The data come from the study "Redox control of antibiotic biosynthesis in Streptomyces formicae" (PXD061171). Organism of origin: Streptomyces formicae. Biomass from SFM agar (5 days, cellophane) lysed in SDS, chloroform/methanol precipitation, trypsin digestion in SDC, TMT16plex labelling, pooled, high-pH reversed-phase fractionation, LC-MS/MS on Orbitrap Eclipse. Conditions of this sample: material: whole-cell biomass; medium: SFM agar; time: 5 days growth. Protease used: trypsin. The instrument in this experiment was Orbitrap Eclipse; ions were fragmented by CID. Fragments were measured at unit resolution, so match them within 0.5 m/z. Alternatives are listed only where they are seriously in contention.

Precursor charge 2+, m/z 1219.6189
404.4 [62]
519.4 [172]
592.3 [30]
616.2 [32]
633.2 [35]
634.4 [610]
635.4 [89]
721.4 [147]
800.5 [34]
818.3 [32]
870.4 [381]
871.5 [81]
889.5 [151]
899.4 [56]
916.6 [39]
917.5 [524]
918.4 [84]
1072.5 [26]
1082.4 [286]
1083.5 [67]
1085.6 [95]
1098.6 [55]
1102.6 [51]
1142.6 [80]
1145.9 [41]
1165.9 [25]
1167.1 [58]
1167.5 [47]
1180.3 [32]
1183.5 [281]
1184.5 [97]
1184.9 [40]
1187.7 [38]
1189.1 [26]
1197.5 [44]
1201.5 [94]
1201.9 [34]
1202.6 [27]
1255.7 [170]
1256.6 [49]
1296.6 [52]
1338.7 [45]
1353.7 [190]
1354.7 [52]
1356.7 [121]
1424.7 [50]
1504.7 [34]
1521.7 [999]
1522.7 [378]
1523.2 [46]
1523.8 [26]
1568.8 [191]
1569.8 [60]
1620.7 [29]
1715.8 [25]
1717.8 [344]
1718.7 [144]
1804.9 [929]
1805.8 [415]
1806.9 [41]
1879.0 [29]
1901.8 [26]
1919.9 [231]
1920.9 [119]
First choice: (tmtpro)-VDN(deam)SPVPAGITPDFYAGWAR
Assignment confidence: 99%
Molecular formula: C106[13C]7H165N25[15N]2O33
Theoretical neutral mass: 2437.2239 Da
Error: -0.3 ppm
Intensity explained: 91%
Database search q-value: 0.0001
Source protein: Flagellar hook-length control protein FliK (KY5_7610, A0A291QM47)
Residues: 80-99
Organism: Streptomyces formicae
Neutral mass: 2437.223 Da
Residues the ladder does not order: P12-D13, A16-R20
Peak labels: 1521.7 = y14, 1804.9 = y17, 634.4 = b3, 917.5 = b6, 1805.8 = y17 isotope, 870.4 = y7, 1522.7 = y14 isotope, 1717.8 = y16, 1082.4 = y9, 1183.5 = y10, 1919.9 = y18, 1568.8 = b13, 1353.7 = y12, 519.4 = b2, 1255.7 = b10, 889.5 = a6, 721.4 = b4, 1718.7 = y16 isotope, 1356.7 = b11, 1920.9 = y18 isotope, 1184.5 = y10 isotope, 1085.6 = b8, 635.4 = b3 isotope, 918.4 = b6 isotope, 871.5 = y7 isotope, 1142.6 = b9, 1083.5 = y9 isotope, 404.4 = b1, 1569.8 = b13 isotope, 899.4 = b6-H2O, 1354.7 = y12 isotope, 1296.6 = y11, 1424.7 = y13, 1256.6 = b10 isotope, 1338.7 = b11-H2O, 1504.7 = y14-NH3, 800.5 = b5-H2O, 818.3 = b5, 616.2 = b3-H2O, 592.3 = y10++, 1620.7 = y15, 1879.0 = b15, 1901.8 = y18-H2O, 1715.8 = b14